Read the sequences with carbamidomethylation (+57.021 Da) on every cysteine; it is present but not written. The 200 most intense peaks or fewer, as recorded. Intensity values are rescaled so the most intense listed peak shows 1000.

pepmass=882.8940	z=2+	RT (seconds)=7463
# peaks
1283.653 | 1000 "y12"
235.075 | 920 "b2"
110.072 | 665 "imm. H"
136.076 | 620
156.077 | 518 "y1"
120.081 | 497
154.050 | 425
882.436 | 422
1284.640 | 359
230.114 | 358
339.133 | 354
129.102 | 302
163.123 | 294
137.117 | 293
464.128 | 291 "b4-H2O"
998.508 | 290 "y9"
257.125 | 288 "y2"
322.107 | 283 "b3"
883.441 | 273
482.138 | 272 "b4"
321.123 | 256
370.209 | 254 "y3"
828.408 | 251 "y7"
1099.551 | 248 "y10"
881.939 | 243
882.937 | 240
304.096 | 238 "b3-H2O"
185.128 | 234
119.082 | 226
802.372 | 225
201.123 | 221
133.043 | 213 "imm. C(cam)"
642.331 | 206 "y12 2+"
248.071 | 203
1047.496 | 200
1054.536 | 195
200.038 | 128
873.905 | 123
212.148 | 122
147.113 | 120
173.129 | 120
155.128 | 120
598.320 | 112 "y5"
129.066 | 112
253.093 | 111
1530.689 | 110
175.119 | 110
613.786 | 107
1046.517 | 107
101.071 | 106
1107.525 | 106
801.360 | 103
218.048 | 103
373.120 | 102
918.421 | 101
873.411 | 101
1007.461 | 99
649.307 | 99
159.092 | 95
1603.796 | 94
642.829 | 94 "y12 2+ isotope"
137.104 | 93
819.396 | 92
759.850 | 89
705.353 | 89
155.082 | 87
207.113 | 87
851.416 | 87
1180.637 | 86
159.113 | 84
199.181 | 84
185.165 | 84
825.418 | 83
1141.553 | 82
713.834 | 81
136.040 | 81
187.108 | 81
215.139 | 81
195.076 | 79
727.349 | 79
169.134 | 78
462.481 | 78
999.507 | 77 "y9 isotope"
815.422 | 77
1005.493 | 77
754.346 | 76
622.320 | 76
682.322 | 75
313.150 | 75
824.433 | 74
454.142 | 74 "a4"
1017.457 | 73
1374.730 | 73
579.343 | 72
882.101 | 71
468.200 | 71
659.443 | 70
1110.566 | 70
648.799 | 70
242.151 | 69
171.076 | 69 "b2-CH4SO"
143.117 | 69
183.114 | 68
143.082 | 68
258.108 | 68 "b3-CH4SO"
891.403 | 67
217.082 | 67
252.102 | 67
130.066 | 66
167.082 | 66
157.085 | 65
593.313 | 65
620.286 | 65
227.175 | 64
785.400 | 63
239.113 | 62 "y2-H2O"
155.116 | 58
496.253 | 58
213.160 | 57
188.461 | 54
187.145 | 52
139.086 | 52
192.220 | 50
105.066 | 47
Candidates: {"SM(+15.99)SCPSTGLTEDILTH": "high, 99%"}
Formula: C71H117N19O29S2
Monoisotopic mass: 1763.7706 Da
Species: Homo sapiens
Order taken from the database: S1-M2, P5-S6, G8-L9, T10-E11, D12-I13

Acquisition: Sample source (organism): Homo sapiens. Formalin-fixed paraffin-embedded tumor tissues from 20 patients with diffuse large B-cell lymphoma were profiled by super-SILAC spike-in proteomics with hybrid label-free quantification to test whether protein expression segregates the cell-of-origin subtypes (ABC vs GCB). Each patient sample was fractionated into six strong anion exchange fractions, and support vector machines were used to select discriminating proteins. Conditions of this sample: material: formalin-fixed paraffin-embedded tumor tissue; clinical group: diffuse large B-cell lymphoma; mixed: patient tumor and super-SILAC cell line standard; extract: tryptic peptides, strong anion exchange fractionation. Fragmented by HCD.